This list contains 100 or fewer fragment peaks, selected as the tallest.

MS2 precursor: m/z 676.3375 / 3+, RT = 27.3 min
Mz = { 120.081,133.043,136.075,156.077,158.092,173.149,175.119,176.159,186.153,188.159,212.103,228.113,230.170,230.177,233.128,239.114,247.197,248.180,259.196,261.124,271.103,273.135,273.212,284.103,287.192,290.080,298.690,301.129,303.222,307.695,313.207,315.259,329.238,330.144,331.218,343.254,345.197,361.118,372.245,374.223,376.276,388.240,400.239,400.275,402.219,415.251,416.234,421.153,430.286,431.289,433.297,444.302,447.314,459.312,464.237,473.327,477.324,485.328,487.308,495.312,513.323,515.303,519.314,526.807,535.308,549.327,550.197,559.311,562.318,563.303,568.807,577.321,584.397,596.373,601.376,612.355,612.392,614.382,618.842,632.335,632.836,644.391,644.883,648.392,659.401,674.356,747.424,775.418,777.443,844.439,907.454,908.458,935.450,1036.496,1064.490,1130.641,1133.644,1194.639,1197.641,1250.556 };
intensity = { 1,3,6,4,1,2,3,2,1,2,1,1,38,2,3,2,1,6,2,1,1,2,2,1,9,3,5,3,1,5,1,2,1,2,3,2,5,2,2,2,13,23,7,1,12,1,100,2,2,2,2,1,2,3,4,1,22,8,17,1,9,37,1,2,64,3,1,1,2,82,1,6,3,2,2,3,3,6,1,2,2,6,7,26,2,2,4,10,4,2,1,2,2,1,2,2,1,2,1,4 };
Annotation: 133.043 [immonium C(cam)] | 136.075 [immonium Y] | 230.170 [tag ion] | 298.690 [y3-H2O++] | 307.695 [y3++] | 345.197 [b1] | 361.118 [internal C[+57.0215]EA] | 374.223 [a2] | 376.276 [y1] | 402.219 [b2] | 421.153 [internal PYC[+57.0215]] | 459.312 [y2-H2O] | 477.324 [y2] | 487.308 [a3] | 515.303 [b3] | 550.197 [internal PYC[+57.0215]E] | 596.373 [y3-H2O] | 612.355 [b4] | 614.382 [y3] | 747.424 [a5] | 775.418 [b5] | 777.443 [y4] | 907.454 [a6] | 935.450 [b6] | 1036.496 [a7] | 1064.490 [b7] | 1250.556 [b9]
Candidate sequences:
1. [+229.1629]-DGLPYC[+57.0215]EADYHTK[+229.1629] (confidence 99%)
Molecular formula: C84[13C]8H137N19[15N]2O28S
Calculated monoisotopic mass: 2025.9872 Da
Mass error: +1.7 ppm
Share of listed intensity explained: 31%
Backbone bonds with an ion: 11 of 12
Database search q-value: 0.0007
Organism: Rattus norvegicus
Precursor neutral mass: 2025.991 Da
Order not shown by the fragments: A8-D9

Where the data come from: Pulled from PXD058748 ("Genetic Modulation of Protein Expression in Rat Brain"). The sample was taken from Rattus norvegicus. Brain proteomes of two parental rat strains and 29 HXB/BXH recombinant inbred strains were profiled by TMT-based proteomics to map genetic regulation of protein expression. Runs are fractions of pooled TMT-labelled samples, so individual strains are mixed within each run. Experimental condition: material: whole brain. Digestion: trypsin. Setup: Orbitrap Fusion, HCD.